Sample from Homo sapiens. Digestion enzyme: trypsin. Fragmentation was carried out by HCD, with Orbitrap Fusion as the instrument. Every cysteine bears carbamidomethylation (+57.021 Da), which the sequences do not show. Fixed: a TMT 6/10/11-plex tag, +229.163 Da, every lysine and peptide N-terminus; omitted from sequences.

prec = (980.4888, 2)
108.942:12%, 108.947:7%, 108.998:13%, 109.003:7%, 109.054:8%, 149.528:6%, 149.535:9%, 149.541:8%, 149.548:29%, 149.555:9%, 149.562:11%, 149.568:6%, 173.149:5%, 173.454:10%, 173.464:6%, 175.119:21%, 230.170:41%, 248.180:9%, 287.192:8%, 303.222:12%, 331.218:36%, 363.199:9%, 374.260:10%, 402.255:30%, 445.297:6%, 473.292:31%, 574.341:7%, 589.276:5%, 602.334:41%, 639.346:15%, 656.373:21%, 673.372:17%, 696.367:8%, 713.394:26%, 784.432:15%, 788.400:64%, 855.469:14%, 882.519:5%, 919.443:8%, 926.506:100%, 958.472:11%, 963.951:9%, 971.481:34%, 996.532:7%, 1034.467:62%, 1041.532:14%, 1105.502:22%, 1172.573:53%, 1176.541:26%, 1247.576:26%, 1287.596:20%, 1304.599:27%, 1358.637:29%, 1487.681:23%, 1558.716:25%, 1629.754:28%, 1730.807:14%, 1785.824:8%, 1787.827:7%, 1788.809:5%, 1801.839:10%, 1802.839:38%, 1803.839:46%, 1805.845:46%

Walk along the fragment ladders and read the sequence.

A neutral mass of 1958.963 Da follows from the precursor at m/z 980.4888 with charge 2+.

y ladder (C-terminus first), start = water + proton (19.018):
y1 175.119: +156.101 = R
y3 363.199: +188.080 = a gap, perhaps G + M, or S + T
y(n) 656.373: +293.174 = a gap, perhaps H + R
y(n) 713.394: +57.021 = G
y(n) 784.432: +71.038 = A
y(n) 855.469: +71.037 = A
y(n) 926.506: +71.037 = A
y(n) 1041.532: +115.026 = D
y(n) 1172.573: +131.041 = M
y(n) 1287.596: +115.023 = D
y(n) 1358.637: +71.041 = A
y(n) 1487.681: +129.044 = E
y(n) 1558.716: +71.035 = A
y(n) 1629.754: +71.038 = A
From the end of the y ladder to the whole peptide (MH+): 330.22 = T with the terminal +229.16

b series, N-terminal residue first, counted from a proton (1.007):
b1 331.218: +330.211 = T with the terminal +229.16
b2 402.255: +71.037 = A
b3 473.292: +71.037 = A
b4 602.334: +129.042 = E
b5 673.372: +71.038 = A
b6 788.400: +115.028 = D
b7 919.443: +131.043 = M
b8 1034.467: +115.024 = D
b9 1105.502: +71.035 = A
b10 1176.541: +71.039 = A
b11 1247.576: +71.035 = A
b12 1304.599: +57.023 = G

So far the sequence reads TAAEADMDAAAG<293.174><188.080>R, with masses in place of the unread parts.

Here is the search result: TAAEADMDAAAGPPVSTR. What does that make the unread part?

293.174 Da is PPV, whose residues add up to 293.174.
188.080 Da is ST, whose residues add up to 188.080.
Calculated mass 1958.957 Da; observed 1958.963 Da.

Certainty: confident
Fragment annotation: [(175.119, "y1"), (230.170, "cleaved tag"), (303.222, "a1"), (331.218, "b1"), (363.199, "y3"), (374.260, "a2"), (402.255, "b2"), (445.297, "a3"), (473.292, "b3"), (574.341, "a4"), (602.334, "b4"), (639.346, "y6-NH3"), (656.373, "y6"), (673.372, "b5"), (696.367, "y7-NH3"), (713.394, "y7"), (784.432, "y8"), (788.400, "b6"), (855.469, "y9"), (919.443, "b7"), (926.506, "y10"), (971.481, "p-H2O++"), (1034.467, "b8"), (1041.532, "y11"), (1105.502, "b9"), (1172.573, "y12"), (1176.541, "b10"), (1247.576, "b11"), (1287.596, "y13"), (1304.599, "b12"), (1358.637, "y14"), (1487.681, "y15"), (1558.716, "y16"), (1629.754, "y17")]